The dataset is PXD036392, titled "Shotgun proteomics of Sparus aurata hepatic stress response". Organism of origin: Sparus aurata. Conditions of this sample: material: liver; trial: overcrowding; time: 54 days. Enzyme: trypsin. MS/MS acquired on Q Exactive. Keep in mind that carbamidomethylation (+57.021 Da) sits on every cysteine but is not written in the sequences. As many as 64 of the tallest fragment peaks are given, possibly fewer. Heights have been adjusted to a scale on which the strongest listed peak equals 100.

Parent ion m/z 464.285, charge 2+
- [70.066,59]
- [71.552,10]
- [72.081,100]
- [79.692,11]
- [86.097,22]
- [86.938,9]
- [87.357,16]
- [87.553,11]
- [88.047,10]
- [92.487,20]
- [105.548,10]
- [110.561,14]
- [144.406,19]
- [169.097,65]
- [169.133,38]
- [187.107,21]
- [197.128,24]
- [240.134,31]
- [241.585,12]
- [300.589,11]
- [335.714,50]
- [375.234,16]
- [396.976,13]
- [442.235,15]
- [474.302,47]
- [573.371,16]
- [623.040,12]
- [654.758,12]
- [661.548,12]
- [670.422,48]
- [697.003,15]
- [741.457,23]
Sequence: VSAPVVLSR (prob. 99%)
PTMs: none
Cleavages seen: 5 of 8
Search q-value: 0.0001
Source protein: Urocanate hydratase (UROC1, A0A671W113)
Protein's organism: Sparus aurata
Neutral mass: 926.555 Da
Order not fixed by the main ion series: V1-S2, L7-R9
What each peak is:
- 72.081: Imm-V
- 169.097: b2-H2O
- 70.066: Imm-P
- 335.714: y6²⁺
- 670.422: y6
- 474.302: y4
- 169.133: int(PV-CO)
- 240.134: b3-H2O
- 197.128: int(PV)
- 741.457: y7
- 86.097: Imm-L/I
- 187.107: b2
- 573.371: y5
- 375.234: y3